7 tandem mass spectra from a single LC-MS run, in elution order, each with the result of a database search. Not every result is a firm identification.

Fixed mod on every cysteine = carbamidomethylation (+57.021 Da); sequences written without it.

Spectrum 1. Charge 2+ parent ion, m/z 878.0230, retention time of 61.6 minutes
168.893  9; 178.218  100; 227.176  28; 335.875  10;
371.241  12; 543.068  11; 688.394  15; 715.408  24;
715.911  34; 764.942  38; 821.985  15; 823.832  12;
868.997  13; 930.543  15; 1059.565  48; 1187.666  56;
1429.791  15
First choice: ILVK[GG]KEELTLEGIR, 0.90
Mass error: +0.7 ppm
Protein match: Eukaryotic initiation factor 4A-I (EIF4A1, P60842)
Protein's organism: Homo sapiens
Interpreted peaks:
b(2): 227.176
int. K[GG]K: 371.241
y(6): 688.394
y(11)^2: 715.408
y(11)^2 iso1: 715.911
y(12)^2: 764.942
y(8): 930.543
y(9): 1059.565
y(10): 1187.666
y(11): 1429.791

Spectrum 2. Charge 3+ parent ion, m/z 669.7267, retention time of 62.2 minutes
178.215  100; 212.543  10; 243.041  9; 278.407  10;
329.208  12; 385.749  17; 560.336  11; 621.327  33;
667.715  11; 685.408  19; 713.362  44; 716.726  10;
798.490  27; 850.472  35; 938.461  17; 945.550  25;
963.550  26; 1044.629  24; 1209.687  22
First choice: K[GG]SKNILFVITKPDVYK, 0.45; else KSK[GG]NILFVITKPDVYK, 0.45
Localization is not certain.
Interpreted peaks (best match):
y(5): 621.327
b(5): 685.408
b(6): 798.490
y(7): 850.472
b(7): 945.550
y(8): 963.550
b(8): 1044.629
y(10): 1209.687

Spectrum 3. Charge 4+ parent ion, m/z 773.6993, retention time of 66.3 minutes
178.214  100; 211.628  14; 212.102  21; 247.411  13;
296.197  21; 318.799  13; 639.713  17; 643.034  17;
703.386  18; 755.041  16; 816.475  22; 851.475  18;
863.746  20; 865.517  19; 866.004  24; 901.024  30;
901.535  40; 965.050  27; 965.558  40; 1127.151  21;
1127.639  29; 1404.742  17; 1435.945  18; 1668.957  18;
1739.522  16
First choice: VTIAQGGVLPNIQAVLLPKKTESHHK[GG]AK, 0.20; else VTIAQGGVLPNIQAVLLPKK[GG]TESHHKAK, 0.20; else VTIAQGGVLPNIQAVLLPKKTESHHKAK[GG], 0.10; else VTIAQGGVLPNIQAVLLPK[GG]KTESHHKAK, 0.05
Localization is not certain.
Interpreted peaks (best match):
b(3)-H2O: 296.197
y(14)^2: 865.517
y(15)^2: 901.024
y(16)^2: 965.050
y(16)^2 iso1: 965.558
y(19)^2: 1127.151

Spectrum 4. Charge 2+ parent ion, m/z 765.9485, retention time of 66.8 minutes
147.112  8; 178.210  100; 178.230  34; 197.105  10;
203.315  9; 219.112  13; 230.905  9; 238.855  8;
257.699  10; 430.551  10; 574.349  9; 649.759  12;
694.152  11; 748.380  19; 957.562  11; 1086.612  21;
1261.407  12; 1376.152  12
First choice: AFLIEEQK[GG]IVVK, 0.90
Mass error: +0.5 ppm
Protein match: Large ribosomal subunit protein eL34 (RPL34, P49207)
Protein's organism: Homo sapiens
Interpreted peaks:
y(1): 147.112
b(2): 219.112
y(7): 957.562
y(8): 1086.612

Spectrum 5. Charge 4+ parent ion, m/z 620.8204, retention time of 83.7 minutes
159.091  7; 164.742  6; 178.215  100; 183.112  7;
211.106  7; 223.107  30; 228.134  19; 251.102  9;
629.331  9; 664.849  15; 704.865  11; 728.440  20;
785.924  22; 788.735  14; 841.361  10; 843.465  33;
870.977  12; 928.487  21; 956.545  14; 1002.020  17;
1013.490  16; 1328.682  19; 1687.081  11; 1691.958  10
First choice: VQSYFDGIK[GG]ADWLDSIRPQK, 0.99
Mass error: +1.2 ppm
Protein match: Presenilin-associated rhomboid-like protein, mitochondrial (PARL, Q9H300)
Protein's organism: Homo sapiens
Interpreted peaks:
immonium W: 159.091
b(2)-NH3: 211.106
int. SY-CO: 223.107
b(2): 228.134
int. SY: 251.102
y(10)^2: 629.331
y(11)^2: 664.849
y(6): 728.440
y(12)^2: 785.924
y(7): 843.465
y(14)^2: 870.977
y(15)^2: 928.487
y(8): 956.545
y(16)^2: 1002.020
y(11): 1328.682

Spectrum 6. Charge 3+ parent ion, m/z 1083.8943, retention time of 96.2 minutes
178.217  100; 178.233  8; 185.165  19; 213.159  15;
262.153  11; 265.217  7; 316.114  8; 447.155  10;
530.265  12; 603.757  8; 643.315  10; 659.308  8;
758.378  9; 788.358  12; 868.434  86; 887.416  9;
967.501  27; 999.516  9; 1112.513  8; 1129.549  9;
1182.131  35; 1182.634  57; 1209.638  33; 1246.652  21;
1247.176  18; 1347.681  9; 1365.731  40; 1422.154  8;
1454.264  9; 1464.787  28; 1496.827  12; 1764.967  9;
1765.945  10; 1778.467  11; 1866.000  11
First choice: VIMGEEVEPVGLMTGSGVVGVK[GG]VPQFSFSR, 0.90
Mass error: +1.1 ppm
Protein match: Multifunctional protein CAD (CAD, P27708)
Protein's organism: Homo sapiens
Interpreted peaks:
a(2): 185.165
b(2): 213.159
y(2): 262.153
int. GEE: 316.114
int. MGEE: 447.155
b(5): 530.265
y(5): 643.315
b(6): 659.308
b(7): 758.378
y(7): 868.434
b(8): 887.416
y(8): 967.501
y(22)^2: 1182.131
b(23)-H2O^2: 1182.634
y(9): 1209.638
y(23)^2: 1246.652
y(11): 1365.731
y(12): 1464.787
y(16): 1764.967
y(17): 1866.000

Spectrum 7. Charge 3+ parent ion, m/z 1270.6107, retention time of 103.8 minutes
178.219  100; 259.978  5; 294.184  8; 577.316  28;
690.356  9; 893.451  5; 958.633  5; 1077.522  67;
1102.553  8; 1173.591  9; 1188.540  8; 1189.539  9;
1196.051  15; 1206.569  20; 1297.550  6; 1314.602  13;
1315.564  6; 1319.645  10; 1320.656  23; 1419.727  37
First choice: K[GG]IGYNPDTVAFVPISGWNGDNMLEPSANMPWFK, 0.90
Mass error: +2.2 ppm
Interpreted peaks:
y(2): 294.184
y(4): 577.316
b(5): 690.356
y(9): 1077.522
b(9): 1102.553
b(10): 1173.591
y(10)-H2O: 1188.540
y(10)-NH3: 1189.539
y(21)^2: 1196.051
y(10): 1206.569
y(11): 1319.645
b(11): 1320.656
b(12): 1419.727

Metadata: Sample species: Homo sapiens. Conditions of this sample: strain: HEK293T; material: cells; genotype: mysterin RING finger and RZ finger mutant (H4014N/H4509A) overexpression; extract: K-ε-GG ubiquitin remnant peptide enrichment. The peptides come from proteins digested with trypsin. The instrument was Orbitrap Fusion Lumos, and the fragmentation method was HCD.